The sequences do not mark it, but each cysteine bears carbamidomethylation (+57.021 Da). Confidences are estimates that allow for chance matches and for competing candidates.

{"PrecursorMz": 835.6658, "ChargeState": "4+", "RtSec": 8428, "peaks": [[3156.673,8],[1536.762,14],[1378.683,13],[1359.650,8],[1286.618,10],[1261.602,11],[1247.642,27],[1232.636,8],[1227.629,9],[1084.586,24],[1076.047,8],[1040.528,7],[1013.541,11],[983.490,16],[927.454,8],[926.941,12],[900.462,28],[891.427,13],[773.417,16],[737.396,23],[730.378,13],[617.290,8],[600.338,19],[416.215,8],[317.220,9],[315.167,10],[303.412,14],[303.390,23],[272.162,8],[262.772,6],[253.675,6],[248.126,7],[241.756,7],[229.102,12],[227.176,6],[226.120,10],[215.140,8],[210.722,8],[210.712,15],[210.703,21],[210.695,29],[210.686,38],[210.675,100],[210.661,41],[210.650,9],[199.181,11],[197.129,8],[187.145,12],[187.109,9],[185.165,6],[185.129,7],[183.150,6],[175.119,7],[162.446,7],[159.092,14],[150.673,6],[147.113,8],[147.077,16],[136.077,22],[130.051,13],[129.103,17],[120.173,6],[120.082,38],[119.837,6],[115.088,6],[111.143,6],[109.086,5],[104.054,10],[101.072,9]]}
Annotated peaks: imm. Q 101.072; imm. M 104.054; y1-18 129.103; imm. Y 136.077; y1 147.113; b2-18 226.120; y5^2+ 272.162; b3 315.167; y3 317.220; b4 416.215; y6 600.338; b6 617.290; b7 730.378; y7 737.396; y16^2+ 891.427; y8 900.462; y17^2+ 926.941; y18^2+ 983.490; y9 1013.541; y10 1084.586; y11 1247.642; b12 1261.602; y12 1378.683; y14 1536.762
Best candidate: DKATSNICTAQALLANMSAMYAIYHGPEGLK
Posterior probability: 99%
Also possible: none
Chemical formula: C144H231N39O46S3
Error: +7.3 ppm
Share of listed intensity explained: 36%
Cleavages seen: 19 of 30
Organism: Drosophila melanogaster

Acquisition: Sample species: Drosophila melanogaster. Digestion protease: trypsin. The technique used to fragment the peptides was HCD.